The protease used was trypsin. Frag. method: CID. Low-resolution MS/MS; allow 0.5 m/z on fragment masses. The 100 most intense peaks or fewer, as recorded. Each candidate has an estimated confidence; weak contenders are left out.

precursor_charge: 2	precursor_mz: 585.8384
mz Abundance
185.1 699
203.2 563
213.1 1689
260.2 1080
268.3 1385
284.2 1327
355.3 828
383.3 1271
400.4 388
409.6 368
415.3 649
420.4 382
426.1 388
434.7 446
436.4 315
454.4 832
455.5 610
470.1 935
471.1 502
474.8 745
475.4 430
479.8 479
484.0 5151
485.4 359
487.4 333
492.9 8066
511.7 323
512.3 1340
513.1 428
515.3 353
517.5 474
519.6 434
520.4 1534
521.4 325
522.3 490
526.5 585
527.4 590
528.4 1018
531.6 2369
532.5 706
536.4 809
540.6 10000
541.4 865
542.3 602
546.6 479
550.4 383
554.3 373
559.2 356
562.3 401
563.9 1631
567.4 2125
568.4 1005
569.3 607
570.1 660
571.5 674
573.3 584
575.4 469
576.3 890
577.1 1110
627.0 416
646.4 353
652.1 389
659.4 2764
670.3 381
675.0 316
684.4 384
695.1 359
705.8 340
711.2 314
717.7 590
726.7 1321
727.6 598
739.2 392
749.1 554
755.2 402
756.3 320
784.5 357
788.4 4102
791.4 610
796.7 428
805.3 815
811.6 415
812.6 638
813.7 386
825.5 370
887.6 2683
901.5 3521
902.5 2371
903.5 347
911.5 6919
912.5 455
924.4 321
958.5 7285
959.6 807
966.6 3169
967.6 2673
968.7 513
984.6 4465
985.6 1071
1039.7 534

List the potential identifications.
VIAVEGDQVKL
Confidence: 99%

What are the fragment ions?
a2: 185.1
b2: 213.1
y2: 260.2
b3: 284.2
a4: 355.3
b4: 383.3
y4: 487.4
b5: 512.3
b5+i: 513.1
b10(2+): 520.4
y10(2+): 536.4
prec-18(2+): 577.1
y6: 659.4
b7: 684.4
y7: 788.4
b8: 812.6
b8+i: 813.7
y8: 887.6
b9: 911.5
b9+i: 912.5
y9: 958.5
y9+i: 959.6
b10: 1039.7